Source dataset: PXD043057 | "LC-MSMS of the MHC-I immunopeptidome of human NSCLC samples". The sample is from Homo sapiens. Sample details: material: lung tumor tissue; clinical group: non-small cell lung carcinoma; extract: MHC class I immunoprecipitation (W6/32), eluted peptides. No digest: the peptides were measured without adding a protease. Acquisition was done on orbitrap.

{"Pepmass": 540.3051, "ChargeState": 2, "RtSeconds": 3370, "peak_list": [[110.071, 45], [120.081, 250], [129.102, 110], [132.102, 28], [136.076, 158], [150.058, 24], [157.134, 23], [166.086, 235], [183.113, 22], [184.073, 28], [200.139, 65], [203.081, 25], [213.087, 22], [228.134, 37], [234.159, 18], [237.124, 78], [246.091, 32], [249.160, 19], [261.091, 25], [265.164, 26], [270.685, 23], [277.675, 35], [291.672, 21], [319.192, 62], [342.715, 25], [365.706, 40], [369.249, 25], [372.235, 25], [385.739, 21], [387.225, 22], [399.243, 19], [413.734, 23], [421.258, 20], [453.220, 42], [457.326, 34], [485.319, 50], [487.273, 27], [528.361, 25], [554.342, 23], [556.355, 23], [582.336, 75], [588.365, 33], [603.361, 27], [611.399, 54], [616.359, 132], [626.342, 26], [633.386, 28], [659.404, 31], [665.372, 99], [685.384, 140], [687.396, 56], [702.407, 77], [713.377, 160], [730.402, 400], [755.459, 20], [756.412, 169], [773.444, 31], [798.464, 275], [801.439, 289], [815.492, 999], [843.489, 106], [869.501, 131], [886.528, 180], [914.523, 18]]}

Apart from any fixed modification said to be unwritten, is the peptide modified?
No, none.

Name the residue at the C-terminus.
Phenylalanine, i.e. F.

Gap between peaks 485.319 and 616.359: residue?
The match is methionine (M): gap 131.040, residue mass 131.040.

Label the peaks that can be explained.
120.081 imm. F
166.086 y1
234.159 b4-18^2+
237.124 y2
365.706 b6^2+
372.235 b3
413.734 b7-17^2+
457.326 a4
485.319 b4
487.273 int(KLMN)
588.365 a5
616.359 b5
702.407 a6
713.377 b6-17
730.402 b6
815.492 a7
843.489 b7
886.528 a8
914.523 b8

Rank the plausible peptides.
SRKLMNIAF
Est. probability: 99%

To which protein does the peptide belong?
TBC1 domain family member 2A (TBC1D2, Q9BYX2), residues 859 to 867.

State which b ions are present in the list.
b3, b4, b5, b6, b7 and b8.

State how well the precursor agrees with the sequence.
Error -0.1 ppm vs. calculated m/z 540.3051.

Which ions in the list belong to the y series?
y1 and y2.